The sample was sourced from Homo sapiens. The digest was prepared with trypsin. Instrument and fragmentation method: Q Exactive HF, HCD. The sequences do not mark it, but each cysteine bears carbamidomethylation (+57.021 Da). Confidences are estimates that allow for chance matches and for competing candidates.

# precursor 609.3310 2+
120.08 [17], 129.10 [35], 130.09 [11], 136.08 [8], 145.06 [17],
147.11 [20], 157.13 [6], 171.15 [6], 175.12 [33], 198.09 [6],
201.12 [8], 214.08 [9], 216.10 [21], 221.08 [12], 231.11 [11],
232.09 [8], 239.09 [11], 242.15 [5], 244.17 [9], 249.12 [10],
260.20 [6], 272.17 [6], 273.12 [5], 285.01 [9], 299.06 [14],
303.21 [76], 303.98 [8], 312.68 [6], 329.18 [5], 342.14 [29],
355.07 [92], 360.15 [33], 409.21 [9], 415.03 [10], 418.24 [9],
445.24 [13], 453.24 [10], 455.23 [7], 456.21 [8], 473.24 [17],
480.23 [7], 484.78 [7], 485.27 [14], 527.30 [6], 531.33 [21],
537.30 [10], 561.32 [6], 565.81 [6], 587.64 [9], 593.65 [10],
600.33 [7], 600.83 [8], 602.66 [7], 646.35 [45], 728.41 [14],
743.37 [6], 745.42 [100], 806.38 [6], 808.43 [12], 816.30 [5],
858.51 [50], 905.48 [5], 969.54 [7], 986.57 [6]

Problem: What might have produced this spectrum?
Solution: SGSQIVDIDKR
Match probability: 99%

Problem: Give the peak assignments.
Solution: y1 = 175.12, y2 = 303.21, y3 = 418.24, y4 = 531.33, y5 = 646.35, y6 = 745.42, y7 = 858.51, y8 = 986.57, y9^2 = 537.30, y10^2 = 565.81, b2 = 145.06, b3 = 232.09, b4 = 360.15, b5 = 473.24, y8-NH3 = 969.54, y8-H2O^2 = 484.78, y8-NH3^2 = 485.27, b3-H2O = 214.08, b4-H2O = 342.14, b5-H2O = 455.23, b5-NH3 = 456.21, a5 = 445.24, parent-H2O^2 = 600.33, internal SQ-H2O = 198.09, internal SQ = 216.10, internal QI = 242.15, internal GSQ = 273.12, internal SQI = 329.18

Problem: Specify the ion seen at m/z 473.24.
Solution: m/z 473.24, ion b5, the first 5 residues (SGSQI), charge 1+.

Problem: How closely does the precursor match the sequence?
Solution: The error is +5.2 ppm relative to the theoretical m/z of 609.3279.